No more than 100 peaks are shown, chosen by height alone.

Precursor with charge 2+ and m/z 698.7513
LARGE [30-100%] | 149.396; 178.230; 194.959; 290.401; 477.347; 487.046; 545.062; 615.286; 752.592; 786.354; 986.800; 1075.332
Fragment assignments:
1075.332 → b8
Proposed peptide: HIAC[Carbamidomethyl]HES[Phospho]C[Carbamidomethyl]M[Oxidation]R
Match confidence: tentative
Measured neutral mass: 1395.488 Da

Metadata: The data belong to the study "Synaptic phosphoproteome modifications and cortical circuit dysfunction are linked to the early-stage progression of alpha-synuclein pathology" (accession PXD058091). The biological source of the sample is Mus musculus. Cortex homogenized in ammonium bicarbonate with inhibitors, acetone precipitated, reduced/alkylated (iodoethanol), barocycler trypsin digestion, C18 desalting, PolyMAC phosphopeptide enrichment; nanoLC C18 160-min gradient, Orbitrap Fusion Lumos DDA HCD. Conditions of this sample: strain: C57; material: sensorimotor cortex homogenate; treatment: monomeric alpha-synuclein (control); time: 3 months post-injection; extract: phosphopeptide enrichment (PolyMAC). Peptides were generated by digestion with trypsin. MS instrument: Orbitrap Fusion Lumos | fragmentation: HCD.